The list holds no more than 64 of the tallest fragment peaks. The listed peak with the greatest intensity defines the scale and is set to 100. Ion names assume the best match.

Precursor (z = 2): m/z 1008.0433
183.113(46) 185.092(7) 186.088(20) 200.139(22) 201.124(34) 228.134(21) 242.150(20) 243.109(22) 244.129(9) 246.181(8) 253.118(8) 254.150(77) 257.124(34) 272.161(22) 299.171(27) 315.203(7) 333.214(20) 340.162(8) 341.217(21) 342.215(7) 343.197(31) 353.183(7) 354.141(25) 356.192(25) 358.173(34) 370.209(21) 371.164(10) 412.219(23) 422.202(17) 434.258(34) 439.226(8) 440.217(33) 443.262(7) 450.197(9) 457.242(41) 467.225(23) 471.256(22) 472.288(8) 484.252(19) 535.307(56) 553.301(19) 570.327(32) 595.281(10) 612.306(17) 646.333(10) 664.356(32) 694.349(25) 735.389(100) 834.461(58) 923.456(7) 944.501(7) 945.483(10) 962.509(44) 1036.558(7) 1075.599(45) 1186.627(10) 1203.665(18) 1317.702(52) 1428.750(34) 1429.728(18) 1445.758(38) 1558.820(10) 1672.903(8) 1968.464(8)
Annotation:
- 246.181: y2
- 333.214: y3
- 434.258: y4
- 535.307: y5
- 664.356: y6
- 735.389: y7
- 834.461: y8
- 962.509: y9
- 1075.599: y10
- 1203.665: y11
- 1317.702: y12
- 1445.758: y13
- 1672.903: y15
- 201.124: b2
- 272.161: b3
- 343.197: b4
- 457.242: b5
- 570.327: b6
- 315.203: y3-H2O
- 646.333: y6-H2O
- 944.501: y9-H2O
- 945.483: y9-NH3
- 1186.627: y11-NH3
- 1428.750: y13-NH3
- 183.113: b2-H2O
- 254.150: b3-H2O
- 439.226: b5-H2O
- 440.217: b5-NH3
- 553.301: b6-NH3
- 923.456: b9-NH3
- 186.088: internal AN
- 200.139: internal NI-CO
- 228.134: internal NI
- 242.150: internal IQ
- 243.109: internal QN
- 244.129: internal TAA
- 257.124: internal AAN
- 299.171: internal ANI
- 341.217: internal LQV
- 356.192: internal NIQ
- 358.173: internal TAAN
- 370.209: internal QLQ
- 484.252: internal IQNQ
Peptide candidates:
* VTAANIQNQLQVAETTSVK - firm, 99%
Modifications: none
Calculated mass: 2014.0695 Da
Backbone bonds with an ion: 16 of 18
Organism: Leishmania mexicana
Precursor neutral mass: 2014.072 Da

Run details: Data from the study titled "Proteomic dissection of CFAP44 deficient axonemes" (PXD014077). Sampled organism(s): Leishmania mexicana MHOM/GT/2001/U1103. Conditions of this sample: strain: MHOM/GT/2001/U1103 Cas9 T7; material: flagellar skeletons (axonemes) of promastigotes; genotype: parental (Cas9 T7); extract: detergent- and salt-insoluble flagellar skeleton fraction. The proteins were cleaved with trypsin. MS/MS on Q Exactive, fragmentation by HCD.